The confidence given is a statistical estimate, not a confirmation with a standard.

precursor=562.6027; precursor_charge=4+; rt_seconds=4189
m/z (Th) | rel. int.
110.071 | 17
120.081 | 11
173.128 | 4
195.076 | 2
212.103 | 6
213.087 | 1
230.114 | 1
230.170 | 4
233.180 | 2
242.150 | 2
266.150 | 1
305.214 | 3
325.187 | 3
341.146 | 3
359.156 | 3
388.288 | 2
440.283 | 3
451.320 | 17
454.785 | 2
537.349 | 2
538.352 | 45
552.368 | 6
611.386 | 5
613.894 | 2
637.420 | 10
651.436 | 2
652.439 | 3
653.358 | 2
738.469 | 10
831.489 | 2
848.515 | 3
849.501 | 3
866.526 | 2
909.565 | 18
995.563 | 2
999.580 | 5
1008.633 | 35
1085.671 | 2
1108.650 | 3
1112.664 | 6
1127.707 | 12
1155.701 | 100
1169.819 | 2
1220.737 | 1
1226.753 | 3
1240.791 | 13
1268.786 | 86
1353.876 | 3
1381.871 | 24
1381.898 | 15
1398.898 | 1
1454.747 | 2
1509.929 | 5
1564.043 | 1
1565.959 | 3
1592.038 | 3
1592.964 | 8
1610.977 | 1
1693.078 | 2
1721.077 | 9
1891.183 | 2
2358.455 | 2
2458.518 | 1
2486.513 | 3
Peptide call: (+304.21)-GK(+304.21)DVFIIQTVSK(+304.21)
Estimated confidence: firm
Mods: a TMTpro tag on the N-terminus, a TMTpro tag on K2 and a TMTpro tag on K12 | Formula: C85[13C]21H178N18[15N]6O27 | Calculated monoisotopic mass: 2246.3820 Da | Species: Rattus norvegicus | Order not shown by the fragments: G1-D3
Marked peaks:
m/z 120.081: immonium F
m/z 212.103: int(QT-H2O)
m/z 230.114: int(QT)
m/z 242.150: int(IQ)
m/z 305.214: whole tag
m/z 451.320: y1
m/z 538.352: y2
m/z 611.386: y8-H2O++
m/z 637.420: y3
m/z 738.469: y4
m/z 848.515: y5-H2O
m/z 849.501: y5-NH3
m/z 866.526: y5
m/z 909.565: b3
m/z 1008.633: b4
m/z 1127.707: a5
m/z 1155.701: b5
m/z 1240.791: a6
m/z 1268.786: b6
m/z 1353.876: a7
m/z 1381.871: b7
m/z 1509.929: b8
m/z 1592.964: b9-H2O
m/z 1610.977: b9

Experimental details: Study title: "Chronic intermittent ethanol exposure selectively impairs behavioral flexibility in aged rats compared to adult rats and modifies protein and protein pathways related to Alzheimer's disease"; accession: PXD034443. Taxon: Rattus norvegicus. Sample conditions: material: hippocampus; time: young adult (8 weeks old at start); tmt mix: ethanol gavage and water gavage rats; fraction: 18. Peptides were produced with trypsin as the protease. Instrument of acquisition: Q Exactive HF.